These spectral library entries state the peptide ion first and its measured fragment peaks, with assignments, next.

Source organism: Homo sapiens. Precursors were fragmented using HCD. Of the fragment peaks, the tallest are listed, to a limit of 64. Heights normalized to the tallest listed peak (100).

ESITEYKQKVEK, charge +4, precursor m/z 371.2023
110.072	11	?
120.081	6	?
126.055	37	?
129.103	76	y1-H2O+
130.087	19	y1-NH3+
136.076	35	immonium Y
140.070	5	?
147.113	26	y1+
154.050	6	?
155.118	4	?
171.077	33	?
173.129	100	internal SI-CO
185.092	12	?
187.144	10	internal IT-CO
199.071	16	b2-H2O+
201.124	18	internal SI
203.103	47	internal TE-CO
215.139	5	internal IT
231.098	41	internal TE
240.135	9	?
258.145	14	y2-H2O+
266.149	10	?
276.155	13	y2+
284.160	10	?
292.165	14	internal YK
307.682	12	y5-NH3++
310.176	11	?
313.117	5	?
314.147	4	?
328.205	4	?
339.519	4	?
344.078	14	?
345.194	31	?
352.592	17	?
353.087	4	?
362.196	9	?
362.728	4	?
366.869	14	?
375.224	12	y3+
378.878	27	?
380.240	17	y6++
384.881	80	y9+++
445.584	4	?
461.773	81	y7++
503.319	5	y4+
503.766	5	?
508.782	5	?
512.770	11	?
517.289	41	y8-H2O++
526.293	25	y8++
540.268	22	?
549.798	4	?
559.297	4	?
567.811	12	y9-H2O++
576.817	94	y9++
603.305	4	?
613.365	5	y5-H2O+
614.357	10	y5-NH3+
631.375	19	y5+
759.470	12	y6+
776.429	5	?
877.471	4	?
922.532	9	y7+
923.523	5	?
P(correct): 0.99

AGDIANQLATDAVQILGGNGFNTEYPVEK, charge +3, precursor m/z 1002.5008
101.072	10	a2+
120.081	5	immonium F
130.087	9	y1-NH3+
136.076	10	immonium Y
147.113	4	y1+
171.114	4	internal AV
175.120	9	?
186.124	4	?
197.129	10	internal PV
201.124	5	?
214.119	11	?
214.155	4	internal QL-CO
228.135	13	internal VQ
242.150	5	internal QL
244.093	13	b3+
258.145	9	y2-H2O+
261.161	9	?
276.156	13	y2+
297.157	10	?
326.171	5	internal PVE
329.182	11	a4+
357.177	4	b4+
396.225	5	?
412.323	5	?
428.214	4	b5+
430.332	9	?
448.345	7	?
458.224	4	?
472.277	100	y4+
571.278	11	?
579.383	8	?
597.395	11	?
615.404	35	?
620.812	12	?
635.339	26	y5+
653.289	5	b7-NH3+
670.316	11	b7+
699.373	7	?
764.383	4	y6+
766.373	8	b8-NH3+
783.398	12	b8+
837.413	8	b9-NH3+
854.439	12	b9+
865.434	11	y7+
971.448	11	?
979.471	11	y8+
980.463	14	?
980.945	13	?
993.455	9	?
1070.511	4	b11+
1124.533	4	b12-NH3+
1126.543	8	y9+
1141.551	24	b12+
1183.567	13	y10+
1186.540	7	?
1240.620	10	b13+
1297.612	10	y11+
1354.634	14	y12+
1368.677	5	b14+
1394.622	5	y13-NH3+
1411.653	40	y13+
1462.719	10	?
1463.730	10	?
1524.735	13	y14+
P(correct): 0.99

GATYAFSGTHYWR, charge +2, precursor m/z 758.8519
101.071	13	a2+
105.066	11	?
110.071	5	immonium H
120.081	9	immonium F
129.066	8	b2+
136.076	46	immonium Y
175.119	14	y1+
181.061	7	?
184.108	6	?
185.092	9	?
187.108	12	?
199.071	7	?
207.113	5	internal YA-CO
212.103	19	b3-H2O+
216.098	82	?
216.123	44	?
230.113	35	b3+
235.108	8	internal YA
237.123	19	internal TY-CO
251.102	50	?
260.139	5	?
265.118	11	internal TY
276.134	22	?
277.118	22	?
279.097	99	?
283.139	8	?
294.144	17	?
297.155	9	?
315.165	8	?
318.145	7	internal ATY-H2O
336.154	8	internal ATY
342.190	6	?
347.171	16	?
361.198	12	y2+
364.150	23	?
365.182	9	a4+
375.166	19	b4-H2O+
378.166	40	?
381.177	21	?
393.176	8	b4+
401.182	5	?
418.208	6	?
436.218	8	a5+
446.203	16	b5-H2O+
447.185	10	?
461.220	6	?
464.215	12	b5+
465.195	9	?
499.302	11	?
500.304	25	?
524.261	15	y3+
527.248	16	y8++
562.767	8	y9++
593.266	7	b6-H2O+
644.297	10	y10++
661.320	13	y4+
694.823	7	y11++
762.367	7	y5+
819.390	36	y6+
906.421	78	y7+
1036.475	6	?
1053.490	100	y8+
1124.526	76	y9+
1287.590	21	y10+
P(correct): 0.99

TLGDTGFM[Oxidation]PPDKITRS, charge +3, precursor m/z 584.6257
129.102	4	?
136.076	2	?
142.122	3	?
143.118	5	internal LG-CO
169.133	2	?
171.112	2	internal LG
187.144	100	a2+
205.097	2	internal GF
215.139	17	b2+
230.113	2	?
254.150	1	b3-H2O+
256.092	1	internal GDT-H2O
260.040	1	?
272.159	2	b3+
274.102	2	internal GDT
286.139	1	internal LGD
306.144	3	internal TGF
313.113	2	?
331.124	2	internal GDTG
352.131	1	internal GFM[Oxidation]
363.198	2	y3+
387.186	2	b4+
408.731	1	y7++
432.187	1	?
450.197	2	?
453.179	3	internal TGFM[Oxidation]
457.258	14	y8++
460.182	1	?
476.281	2	y4+
478.192	5	?
488.236	1	b5+
498.776	3	y9-CH4SO++
530.776	6	y9++
543.217	2	?
551.293	1	?
561.229	4	?
563.946	2	?
572.310	1	y10-CH4SO++
578.621	1	parent-H2O+++
600.820	4	y11-CH4SO++
604.310	3	y10++
604.377	4	y5+
607.217	3	?
625.227	5	?
632.820	10	y11++
651.345	8	y12-CH4SO++
683.343	15	y12++
708.857	3	y13-CH4SO++
716.846	1	?
719.405	1	y6+
725.856	1	?
728.363	3	?
735.369	1	?
737.368	26	y14-CH4SO++
740.857	5	y13++
760.362	5	y14-H2O++
769.367	40	y14++
816.455	6	y7+
834.438	1	?
896.476	1	y8-NH3+
913.508	45	y8+
996.542	4	y9-CH4SO+
1020.500	1	?
1060.544	5	y9+
P(correct): 0.99

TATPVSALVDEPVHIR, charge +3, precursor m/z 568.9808
101.072	5	?
102.055	10	immonium E
102.128	4	?
103.055	3	?
105.067	3	?
110.072	28	immonium H
120.081	100	?
129.103	63	?
130.050	32	?
130.087	4	?
136.076	20	?
141.103	4	?
143.118	4	?
145.097	24	a2+
147.077	35	?
147.113	4	?
151.824	3	?
159.077	3	?
165.288	3	?
169.098	4	?
169.134	24	?
170.044	3	?
171.113	4	?
173.092	27	b2+
175.119	15	y1+
183.150	4	?
185.128	3	?
185.165	10	?
186.124	10	?
197.129	13	?
199.072	4	?
213.160	3	?
217.082	11	?
228.134	3	?
233.165	3	?
234.108	16	?
235.109	3	?
284.156	4	?
288.202	4	y2+
325.146	3	?
337.188	3	?
355.197	4	internal PVSA
366.712	4	y6-H2O++
425.263	6	y3+
429.445	3	?
448.201	4	?
456.249	3	?
497.249	3	?
501.711	3	?
585.367	4	?
621.387	25	y5+
644.317	10	?
732.417	3	y6-H2O+
750.423	12	y6+
811.413	3	?
865.457	20	y7+
866.440	5	?
964.518	10	y8+
1000.464	3	?
1077.609	9	y9+
1148.646	3	y10+
1235.683	6	y11+
P(correct): 0.99